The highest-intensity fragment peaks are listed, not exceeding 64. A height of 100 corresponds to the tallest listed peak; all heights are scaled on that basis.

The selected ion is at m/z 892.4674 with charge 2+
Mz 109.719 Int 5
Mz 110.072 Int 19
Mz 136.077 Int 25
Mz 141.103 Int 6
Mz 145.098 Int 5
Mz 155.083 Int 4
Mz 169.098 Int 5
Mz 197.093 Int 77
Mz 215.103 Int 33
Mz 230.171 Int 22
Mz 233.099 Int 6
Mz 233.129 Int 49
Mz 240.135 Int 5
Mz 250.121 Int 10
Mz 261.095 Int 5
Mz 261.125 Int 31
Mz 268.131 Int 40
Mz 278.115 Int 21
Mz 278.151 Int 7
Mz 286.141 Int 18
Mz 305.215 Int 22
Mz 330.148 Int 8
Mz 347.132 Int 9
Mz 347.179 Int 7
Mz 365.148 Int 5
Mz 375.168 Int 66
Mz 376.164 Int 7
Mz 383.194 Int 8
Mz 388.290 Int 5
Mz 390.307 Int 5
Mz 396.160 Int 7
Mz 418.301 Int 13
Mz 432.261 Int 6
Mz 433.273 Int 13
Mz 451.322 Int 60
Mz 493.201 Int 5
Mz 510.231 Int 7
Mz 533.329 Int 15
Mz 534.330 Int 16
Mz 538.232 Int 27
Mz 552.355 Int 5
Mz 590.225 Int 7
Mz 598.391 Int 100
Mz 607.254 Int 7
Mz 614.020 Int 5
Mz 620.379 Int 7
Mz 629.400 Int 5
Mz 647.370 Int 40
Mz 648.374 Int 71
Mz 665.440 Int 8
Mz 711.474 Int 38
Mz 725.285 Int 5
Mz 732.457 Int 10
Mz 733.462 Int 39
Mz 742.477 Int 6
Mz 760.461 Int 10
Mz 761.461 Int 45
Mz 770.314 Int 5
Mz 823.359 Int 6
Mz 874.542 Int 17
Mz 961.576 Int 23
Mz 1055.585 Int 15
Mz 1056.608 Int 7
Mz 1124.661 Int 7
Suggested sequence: (ac)-ATAPYNYSYIFK(tmtpro)
Posterior probability: 99%
PTMs: acetylation on the N-terminus and a TMTpro tag on K12
Calculated mass: 1782.9153 Da
Mass error: +2.8 ppm
Intensity explained: 47%
Backbone bonds with an ion: 8 of 11
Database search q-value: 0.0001
Source protein: Ras-related protein Rab-14 (Rab14, Q91V41)
Location: 2-13
Organism: Mus musculus
Precursor neutral mass: 1782.920 Da
Residues the ladder does not order: A1-T2, Y5-Y7
Assignments:
m/z 136.077: immonium Y
m/z 197.093: b2-H2O
m/z 215.103: b2
m/z 268.131: b3-H2O
m/z 286.141: b3
m/z 305.215: cleaved tag
m/z 365.148: internal-NYS
m/z 375.168: internal-PYN
m/z 383.194: b4
m/z 451.322: y1
m/z 538.232: internal-PYNY
m/z 598.391: y2
m/z 711.474: y3
m/z 823.359: b7
m/z 874.542: y4
m/z 961.576: y5

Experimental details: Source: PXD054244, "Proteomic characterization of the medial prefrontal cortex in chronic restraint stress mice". Taxonomy: Mus musculus. Chronic restraint stress was used to model depression in mice, and proteins of the medial prefrontal cortex were compared between stressed and control mice by TMT-labelled quantitative proteomics. Differential proteins were analysed for functional enrichment, pointing to synaptic function, autophagy and Wnt2b/beta-catenin signalling. Medial prefrontal cortex lysed in SDS buffer with protease inhibitors, reduced with DTT, alkylated with iodoacetamide, acetone precipitated, digested, TMT labelled; LC-MS/MS on Orbitrap Fusion Lumos. Conditions of this sample: material: medial prefrontal cortex. The proteins underwent trypsin digestion. The peptides were measured on Orbitrap Fusion Lumos.